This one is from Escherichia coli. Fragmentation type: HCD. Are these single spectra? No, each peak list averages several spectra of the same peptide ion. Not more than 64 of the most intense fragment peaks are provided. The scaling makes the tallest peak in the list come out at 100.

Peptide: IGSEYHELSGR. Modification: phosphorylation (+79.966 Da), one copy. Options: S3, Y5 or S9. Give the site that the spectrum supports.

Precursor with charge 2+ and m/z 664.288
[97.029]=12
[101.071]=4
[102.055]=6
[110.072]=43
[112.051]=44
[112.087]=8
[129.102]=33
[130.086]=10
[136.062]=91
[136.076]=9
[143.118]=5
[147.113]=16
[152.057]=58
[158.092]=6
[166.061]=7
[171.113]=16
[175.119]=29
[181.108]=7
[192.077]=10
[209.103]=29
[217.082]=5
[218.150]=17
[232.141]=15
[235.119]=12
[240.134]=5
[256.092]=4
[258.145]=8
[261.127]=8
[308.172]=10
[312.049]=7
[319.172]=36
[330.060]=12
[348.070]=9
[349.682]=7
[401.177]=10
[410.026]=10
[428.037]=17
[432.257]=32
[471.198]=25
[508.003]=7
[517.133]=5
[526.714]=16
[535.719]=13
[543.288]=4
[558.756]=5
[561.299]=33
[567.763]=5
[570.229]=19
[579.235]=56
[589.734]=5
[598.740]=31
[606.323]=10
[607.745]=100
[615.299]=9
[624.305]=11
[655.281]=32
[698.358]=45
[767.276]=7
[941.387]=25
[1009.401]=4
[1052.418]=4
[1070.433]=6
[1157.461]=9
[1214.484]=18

Modification site Y5, peptide IGSEY(+79.97)HELSGR. Agreement with y7++ at 471.198, y8++ at 535.719 and y7 at 941.387 is found for Y5 but not for S3. It is Y5, and not S9, that fits y3 at 319.172, y5 at 561.299 and y6 at 698.358.

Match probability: 99%
Explained peaks: 102.055: immonium E, 110.072: immonium H, 112.087: immonium R-NH3, 136.076: immonium Y, 143.118: a2, 158.092: y1-NH3, 171.113: b2, 175.119: y1, 217.082: int(SE), 232.141: y2, 240.134: b3-H2O, 258.145: b3, 319.172: y3, 349.682: y6++, 432.257: y4, 471.198: y7++, 517.133: int(GSEY(+79.97)), 526.714: y8-H2O++, 535.719: y8++, 543.288: y5-H2O, 561.299: y5, 570.229: y9-H2O++, 579.235: y9++, 598.740: y10-H2O++, 607.745: y10++, 615.299: precursor-H3PO4++, 655.281: precursor-H2O++, 698.358: y6, 767.276: b6, 941.387: y7, 1009.401: b8, 1052.418: y8-H2O, 1070.433: y8, 1157.461: y9, 1214.484: y10